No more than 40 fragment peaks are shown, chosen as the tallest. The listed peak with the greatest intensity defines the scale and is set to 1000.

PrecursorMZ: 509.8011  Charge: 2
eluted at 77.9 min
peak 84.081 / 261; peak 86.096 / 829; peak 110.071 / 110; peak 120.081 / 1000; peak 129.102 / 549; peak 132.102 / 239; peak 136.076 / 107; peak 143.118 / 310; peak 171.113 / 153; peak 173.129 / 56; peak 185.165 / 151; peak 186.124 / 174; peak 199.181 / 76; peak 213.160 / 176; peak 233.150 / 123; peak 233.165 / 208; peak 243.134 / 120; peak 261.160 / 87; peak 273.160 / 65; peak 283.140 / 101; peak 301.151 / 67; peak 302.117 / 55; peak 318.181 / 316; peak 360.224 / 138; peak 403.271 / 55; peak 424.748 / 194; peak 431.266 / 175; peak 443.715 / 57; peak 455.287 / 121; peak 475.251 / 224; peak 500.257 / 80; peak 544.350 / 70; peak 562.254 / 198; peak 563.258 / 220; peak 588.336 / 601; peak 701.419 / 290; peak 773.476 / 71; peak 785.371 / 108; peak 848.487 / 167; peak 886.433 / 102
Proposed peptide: GLFIIDGKGV 99%
Modifications: none | Formula: C48H79N11O13 | Theoretical neutral mass: 1017.5859 Da | Mass error: +1.7 ppm | Bond coverage: 5 of 9 | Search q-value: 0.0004 | Source protein: Peroxiredoxin-2 (PRDX2, P32119) | Protein's organism: Homo sapiens | Precursor neutral mass: 1017.588 Da
Ions assigned:
peak 84.081 / 261 "K-NH3 immonium"; peak 86.096 / 829 "L/I immonium"; peak 110.071 / 110 "n/a"; peak 120.081 / 1000 "F immonium"; peak 129.102 / 549 "n/a"; peak 132.102 / 239 "n/a"; peak 136.076 / 107 "n/a"; peak 143.118 / 310 "a2"; peak 171.113 / 153 "b2"; peak 173.129 / 56 "n/a"; peak 185.165 / 151 "n/a"; peak 186.124 / 174 "internal-GK"; peak 199.181 / 76 "n/a"; peak 213.160 / 176 "n/a"; peak 233.150 / 123 "n/a"; peak 233.165 / 208 "internal-LF-CO"; peak 243.134 / 120 "n/a"; peak 261.160 / 87 "internal-LF"; peak 273.160 / 65 "n/a"; peak 283.140 / 101 "n/a"; peak 301.151 / 67 "internal-DGK"; peak 302.117 / 55 "n/a"; peak 318.181 / 316 "b3"; peak 360.224 / 138 "y4"; peak 403.271 / 55 "a4"; peak 424.748 / 194 "y8++"; peak 431.266 / 175 "b4"; peak 443.715 / 57 "n/a"; peak 455.287 / 121 "n/a"; peak 475.251 / 224 "y5"; peak 500.257 / 80 "n/a"; peak 544.350 / 70 "b5"; peak 562.254 / 198 "n/a"; peak 563.258 / 220 "n/a"; peak 588.336 / 601 "y6"; peak 701.419 / 290 "y7"; peak 773.476 / 71 "n/a"; peak 785.371 / 108 "n/a"; peak 848.487 / 167 "y8"; peak 886.433 / 102 "n/a"

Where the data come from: Sampled organism(s): Homo sapiens. The sample: run type: fraction series; strain: SK-N-MC expressing HLA-A*02:01; material: cells; health: Ewing sarcoma; treatment: interferon gamma; dose: 100 IU/mL; time: 24 h; extract: HLA class I peptides (bb7.2 immunoprecipitation); fraction: 7. Undigested sample; no protease applied. Precursors were fragmented using HCD; instrument: Orbitrap Fusion.